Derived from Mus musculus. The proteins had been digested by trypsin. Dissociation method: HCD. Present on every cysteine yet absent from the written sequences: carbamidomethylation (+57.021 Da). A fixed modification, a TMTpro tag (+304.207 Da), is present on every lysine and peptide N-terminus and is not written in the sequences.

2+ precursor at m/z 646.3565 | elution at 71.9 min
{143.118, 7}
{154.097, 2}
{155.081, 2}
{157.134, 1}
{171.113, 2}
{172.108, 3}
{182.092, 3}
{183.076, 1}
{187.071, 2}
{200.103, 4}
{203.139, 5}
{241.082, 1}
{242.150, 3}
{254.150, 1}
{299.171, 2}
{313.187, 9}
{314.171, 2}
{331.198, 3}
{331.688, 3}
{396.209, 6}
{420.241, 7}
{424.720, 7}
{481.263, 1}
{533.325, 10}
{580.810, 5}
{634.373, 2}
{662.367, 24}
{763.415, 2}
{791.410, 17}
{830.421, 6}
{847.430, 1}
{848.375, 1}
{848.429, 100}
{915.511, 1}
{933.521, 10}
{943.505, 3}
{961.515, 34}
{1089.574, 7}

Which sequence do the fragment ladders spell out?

The uncharged mass of the precursor at m/z 646.3565 (2+) is 1290.698 Da.

b ladder, starting at 1.007 for a proton, read from the N-terminus:
b1 420.241: +419.234 = D with the terminal +304.21
b2 533.325: +113.084 = L/I
b3 662.367: +129.042 = E
b4 791.410: +129.043 = E
b5 848.429: +57.019 = G
b6 961.515: +113.086 = L/I
b7 1089.574: +128.059 = Q
End of the b ladder to MH+ - H2O: 184.12 = a gap that may be A + L/I (this step gives no order)

Together the steps give DLEEGLQ(184.12 Da), with each open stretch written as its mass. Read L as L or I.

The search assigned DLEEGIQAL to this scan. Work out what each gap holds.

184.12: AL, 184.121 by calculation
Total: 1290.699 Da calculated, 1290.698 Da from the precursor.

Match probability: 99%
Assignments:
m/z 203.14: y2
m/z 331.20: y3
m/z 420.24: b1
m/z 533.33: b2
m/z 662.37: b3
m/z 791.41: b4
m/z 848.43: b5
m/z 961.52: b6
m/z 1089.57: b7
m/z 313.19: y3-H2O
m/z 314.17: y3-NH3
m/z 830.42: b5-H2O
m/z 943.51: b6-H2O
m/z 634.37: a3
m/z 763.42: a4
m/z 933.52: a6
m/z 143.12: internal-GI-CO
m/z 171.11: internal-GI
m/z 172.11: internal-QA-CO
m/z 187.07: internal-EG
m/z 200.10: internal-QA
m/z 242.15: internal-IQ
m/z 299.17: internal-GIQ